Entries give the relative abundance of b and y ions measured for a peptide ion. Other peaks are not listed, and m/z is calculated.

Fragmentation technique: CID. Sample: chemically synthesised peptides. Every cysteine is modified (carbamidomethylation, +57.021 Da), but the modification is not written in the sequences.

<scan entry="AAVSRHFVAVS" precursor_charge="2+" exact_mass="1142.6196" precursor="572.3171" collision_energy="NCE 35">
<Mz>385.209 434.743 470.262 485.283 501.280 519.796 536.799 622.342 769.410 868.479 902.484 939.516</Mz>
<y>70 240 1000 20 30 750 20 40 50 70 20 30</y>
<label>"b7++" "b8++" "b9++" "b5" "y9++" "b10++" "y10++" "b6" "b7" "b8" "y8" "b9"</label>
</scan>

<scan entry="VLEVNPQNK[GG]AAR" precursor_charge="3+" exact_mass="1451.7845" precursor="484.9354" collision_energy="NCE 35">
<Mz>213.160 317.193 337.191 342.202 441.271 449.746 506.768 555.314 556.302 620.823 673.374 677.365 898.485</Mz>
<y>120 20 10 20 20 90 80 20 140 1000 10 170 20</y>
<label>"b2" "y3" "y5++" "b3" "b4" "y7++" "y8++" "b5" "y9++" "y10++" "y5" "y11++" "y7"</label>
</scan>

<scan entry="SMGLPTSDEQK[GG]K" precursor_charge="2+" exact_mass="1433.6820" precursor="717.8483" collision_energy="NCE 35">
<Mz>219.080 276.101 389.251 424.709 475.233 486.238 517.309 523.759 580.301 587.286 608.812 644.796 646.352 674.318 761.379 789.345 848.411 918.387 949.458 1046.511 1216.617 1288.584</Mz>
<y>40 210 160 10 30 20 70 450 70 30 150 20 70 40 50 30 70 40 30 1000 40 20</y>
<label>"b2" "b3" "y2" "y6++" "y7++" "b5" "y3" "y8++" "y9++" "b6" "y10++" "b11++" "y4" "b7" "y5" "b8" "y6" "b9" "y7" "y8" "y10" "b11"</label>
</scan>

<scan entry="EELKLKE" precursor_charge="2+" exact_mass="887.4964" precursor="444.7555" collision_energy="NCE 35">
<Mz>148.060 250.639 259.092 276.155 307.181 315.713 371.229 380.234 389.239 500.271 517.334 613.356 630.419 741.451 759.461</Mz>
<y>682 24 353 459 47 847 977 318 812 106 577 200 1000 518 59</y>
<label>"y1" "b4++" "b2" "y2" "b5++" "y5++" "b6++" "y6++" "y3" "b4" "y4" "b5" "y5" "b6" "y6"</label>
</scan>

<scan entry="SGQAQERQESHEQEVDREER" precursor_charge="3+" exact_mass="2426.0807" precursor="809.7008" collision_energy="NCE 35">
<Mz>273.119 295.156 304.162 344.156 402.204 433.204 466.725 530.755 589.305 595.276 601.258 619.779 663.805 684.300 704.332 707.321 748.330 757.359 771.843 803.401 812.851 835.872 862.385 885.417 913.922 919.899 997.949 1014.460 1042.473 1060.502 1062.470 1101.492 1126.992 1238.551 1367.594 1495.652 1624.695 1838.790</Mz>
<y>10 190 180 20 30 50 20 70 130 40 30 50 30 90 20 150 60 110 20 40 20 30 60 20 70 290 100 180 10 20 1000 60 400 40 100 10 20 120</y>
<label>"b3" "y4++" "y2" "b4" "y6++" "y3" "y7++" "y8++" "y4" "y9++" "b6" "b11++" "y10++" "b12++" "y5" "y11++" "b13++" "b7" "y12++" "y6" "b14++" "y13++" "b15++" "b8" "y14++" "b16++" "b17++" "b9" "y16++" "y8" "b18++" "b10" "b19++" "b11" "b12" "b13" "b14" "b16"</label>
</scan>

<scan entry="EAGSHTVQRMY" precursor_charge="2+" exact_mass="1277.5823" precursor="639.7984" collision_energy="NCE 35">
<Mz>182.081 313.122 345.140 405.691 467.732 469.223 482.199 483.741 511.248 539.759 549.261 575.277 583.247 597.281 682.315 696.350 797.397 810.374 934.456 966.475 1078.510</Mz>
<y>14 72 14 174 478 551 261 667 275 551 971 753 232 841 159 681 1000 203 319 72 87</y>
<label>"y1" "y2" "b4" "b8++" "y7++" "y3" "b5" "b9++" "y8++" "y9++" "b10++" "y10++" "b6" "y4" "b7" "y5" "y6" "b8" "y7" "b9" "y9"</label>
</scan>

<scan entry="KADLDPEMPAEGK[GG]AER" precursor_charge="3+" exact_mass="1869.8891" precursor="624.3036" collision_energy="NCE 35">
<Mz>304.162 309.172 315.166 337.683 375.199 402.204 428.250 437.723 450.710 486.249 499.237 534.755 543.277 551.769 599.276 616.290 617.337 640.330 664.817 674.358 722.330 748.856 769.373 778.872 784.375 803.401 836.386 848.896 871.904 874.438 900.413 971.490 1068.503 1102.531 1197.546</Mz>
<y>40 10 20 40 70 20 20 20 20 1000 60 60 210 210 140 50 30 10 210 270 80 40 380 30 30 160 40 50 100 100 570 310 50 20 20</y>
<label>"y2" "y4++" "b3" "y5++" "y3" "y6++" "b4" "y7++" "b8++" "y8++" "b9++" "b10++" "b5" "y9++" "b11++" "y10++" "y4" "b6" "y11++" "y5" "y12++" "b13++" "b7" "y13++" "b14++" "y6" "y14++" "b15++" "y15++" "y7" "b8" "y8" "b10" "y9" "b11"</label>
</scan>

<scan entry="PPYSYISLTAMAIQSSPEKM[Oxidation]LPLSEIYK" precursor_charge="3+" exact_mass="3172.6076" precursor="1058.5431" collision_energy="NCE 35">
<Mz>310.176 358.176 423.260 425.239 445.208 552.303 555.299 608.271 619.347 639.335 683.868 721.356 732.394 752.419 808.388 819.426 849.472 883.456 921.472 939.998 962.556 975.516 1022.519 1033.019 1041.036 1076.555 1093.556 1106.537 1109.591 1127.079 1163.079 1183.621 1211.605 1224.597 1227.137 1237.686 1268.147 1283.679 1295.634 1311.663 1365.211 1366.729 1408.718 1432.727 1463.781 1490.258 1514.258 1536.777 1538.785 1550.813 1623.809 1637.845 1710.841</Mz>
<y>143 143 214 71 214 143 71 214 143 357 143 571 357 214 214 214 929 357 357 143 500 286 571 500 1000 357 571 357 214 500 428 428 143 286 1000 143 214 786 500 286 286 143 643 143 500 143 143 143 143 143 143 214 71</y>
<label>"y2" "b3" "y3" "y7++" "b4" "y4" "y9++" "b5" "y10++" "y5" "y11++" "b6" "y12++" "y6" "b7" "y14++" "y7" "y15++" "b8" "y16++" "y8" "y17++" "b9" "b19++" "y18++" "y19++" "b10" "b20++" "y9" "y20++" "b21++" "y21++" "b22++" "b11" "y22++" "y10" "b23++" "y23++" "b12" "b24++" "y24++" "y11" "b13" "b26++" "y12" "y26++" "b27++" "b14" "y27++" "y13" "b15" "y14" "b16"</label>
</scan>

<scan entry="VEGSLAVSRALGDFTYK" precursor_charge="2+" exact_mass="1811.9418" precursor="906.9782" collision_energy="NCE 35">
<Mz>310.176 411.224 535.785 557.293 558.292 579.301 628.336 628.835 656.361 664.354 673.319 720.896 730.341 743.393 752.394 764.412 792.923 833.925 843.425 857.444 899.495 914.462 970.532 1070.563 1083.616 1140.637 1157.595 1255.664 1256.663 1327.700 1402.733 1440.785 1503.780 1584.838 1666.844</Mz>
<y>90 60 20 40 500 10 20 30 20 40 60 40 220 60 30 50 580 50 100 100 90 40 70 40 340 120 180 1000 410 130 170 20 190 20 140</y>
<label>"y2" "y3" "y9++" "b6" "y4" "y10++" "b13++" "y11++" "b7" "y12++" "y5" "y13++" "y6" "b8" "b15++" "y14++" "y15++" "b16++" "y7" "y16++" "b9" "y8" "b10" "y9" "b11" "b12" "y10" "b13" "y11" "y12" "b14" "y13" "b15" "y15" "b16"</label>
</scan>

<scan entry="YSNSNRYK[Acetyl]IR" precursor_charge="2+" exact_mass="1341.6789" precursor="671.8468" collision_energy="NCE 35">
<Mz>251.103 288.203 361.664 365.146 389.240 443.196 446.262 452.178 458.309 489.778 528.249 546.799 566.221 584.791 590.315 621.372 722.322 777.473 885.385 891.516 978.548 1055.490 1092.591 1168.575</Mz>
<y>60 220 10 30 90 30 120 40 380 190 110 220 50 80 170 900 320 20 260 20 10 580 20 1000</y>
<label>"b2" "y2" "b6++" "b3" "y5++" "b7++" "y6++" "b4" "y3" "y7++" "b8++" "y8++" "b5" "b9++" "y9++" "y4" "b6" "y5" "b7" "y6" "y7" "b8" "y8" "b9"</label>
</scan>

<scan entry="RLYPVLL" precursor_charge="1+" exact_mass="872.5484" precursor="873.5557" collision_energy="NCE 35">
<Mz>270.192 433.256 441.307 530.309 604.370 629.377 717.455 742.461</Mz>
<y>40 290 260 40 150 240 20 1000</y>
<label>"b2" "b3" "y4" "b4" "y5" "b5" "y6" "b6"</label>
</scan>

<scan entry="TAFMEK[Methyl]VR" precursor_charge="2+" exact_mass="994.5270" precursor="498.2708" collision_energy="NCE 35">
<Mz>173.092 175.119 273.174 274.187 320.160 338.694 361.681 411.215 412.228 416.298 447.747 451.201 545.341 580.244 676.381 722.354 821.423 823.449 894.487</Mz>
<y>80 90 20 50 100 80 20 20 1000 250 270 30 230 40 300 20 140 280 10</y>
<label>"b2" "y1" "y4++" "y2" "b3" "y5++" "b6++" "b7++" "y6++" "y3" "y7++" "b4" "y4" "b5" "y5" "b6" "b7" "y6" "y7"</label>
</scan>

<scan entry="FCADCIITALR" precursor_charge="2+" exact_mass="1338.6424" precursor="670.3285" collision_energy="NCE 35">
<Mz>288.203 308.106 359.240 379.143 460.288 494.170 573.372 596.794 654.201 686.456 767.285 846.487 880.369 961.514 981.417 1032.551 1052.454 1165.538 1192.581</Mz>
<y>120 270 130 60 480 140 320 120 60 120 130 230 200 330 40 1000 50 80 10</y>
<label>"y2" "b2" "y3" "b3" "y4" "b4" "y5" "y10++" "b5" "y6" "b6" "y7" "b7" "y8" "b8" "y9" "b9" "b10" "y10"</label>
</scan>

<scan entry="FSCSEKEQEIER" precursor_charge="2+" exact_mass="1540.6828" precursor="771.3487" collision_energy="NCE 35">
<Mz>304.162 370.158 395.138 417.246 466.246 482.170 498.708 546.288 574.283 611.213 654.298 674.347 684.293 697.814 739.308 803.389 868.351 931.484 996.409 1060.527 1125.452 1147.559 1238.536 1307.590 1367.578</Mz>
<y>50 30 20 150 40 10 10 170 80 80 860 440 150 500 1000 570 120 670 70 190 130 330 60 50 140</y>
<label>"y2" "b6++" "b3" "y3" "y7++" "b4" "b8++" "y4" "y9++" "b5" "y10++" "y5" "b11++" "y11++" "b6" "y6" "b7" "y7" "b8" "y8" "b9" "y9" "b10" "y10" "b11"</label>
</scan>